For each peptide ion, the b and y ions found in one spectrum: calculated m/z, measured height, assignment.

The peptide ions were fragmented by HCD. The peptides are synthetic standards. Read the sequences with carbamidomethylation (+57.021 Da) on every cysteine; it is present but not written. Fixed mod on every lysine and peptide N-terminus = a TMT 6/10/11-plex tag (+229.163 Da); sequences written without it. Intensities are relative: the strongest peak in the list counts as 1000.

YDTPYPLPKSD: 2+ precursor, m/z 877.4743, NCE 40
393.234, Intensität 210 b1
443.266, Intensität 20 y6 2+
508.260, Intensität 1000 b2
578.335, Intensität 60 y3
609.308, Intensität 280 b3
675.387, Intensität 850 y4
706.361, Intensität 40 b4
767.440, Intensität 10 b9 2+
788.472, Intensität 50 y5
869.424, Intensität 160 b5
885.524, Intensität 170 y6
966.477, Intensität 30 b6
1048.588, Intensität 20 y7
1079.561, Intensität 40 b7
1145.640, Intensität 20 y8

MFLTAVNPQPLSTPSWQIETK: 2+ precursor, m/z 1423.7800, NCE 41
361.211, Intensität 820 b1
376.276, Intensität 340 y1
477.323, Intensität 390 y2
508.279, Intensität 1000 b2
606.366, Intensität 280 y3
621.363, Intensität 750 b3
719.450, Intensität 200 y4
722.411, Intensität 890 b4
793.448, Intensität 720 b5
847.509, Intensität 130 y5
892.516, Intensität 330 b6
1006.559, Intensität 210 b7
1033.588, Intensität 70 y6
1120.620, Intensität 40 y7
1217.673, Intensität 180 y8

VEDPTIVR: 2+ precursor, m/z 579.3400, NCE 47
175.119, Intensität 550 y1
274.187, Intensität 80 y2
329.239, Intensität 180 b1
387.271, Intensität 40 y3
458.281, Intensität 230 b2
488.319, Intensität 20 y4
573.308, Intensität 730 b3
585.372, Intensität 1000 y5
670.361, Intensität 50 b4
700.399, Intensität 20 y6
771.409, Intensität 140 b5
829.441, Intensität 10 y7

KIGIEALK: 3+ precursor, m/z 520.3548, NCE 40
245.184, Intensität 30 y2 2+
294.218, Intensität 590 b1 2+
350.760, Intensität 260 b2 2+
376.276, Intensität 880 y1
379.270, Intensität 1000 b3 2+
435.812, Intensität 320 b4 2+
489.360, Intensität 380 y2
500.334, Intensität 920 b5 2+
535.852, Intensität 510 b6 2+
560.397, Intensität 440 y3
587.428, Intensität 130 b1
592.394, Intensität 140 b7 2+
689.440, Intensität 320 y4
700.512, Intensität 40 b2
757.534, Intensität 70 b3
802.524, Intensität 60 y5
859.545, Intensität 200 y6
870.618, Intensität 30 b4
972.629, Intensität 130 y7
999.660, Intensität 80 b5
1070.697, Intensität 60 b6
1183.781, Intensität 30 b7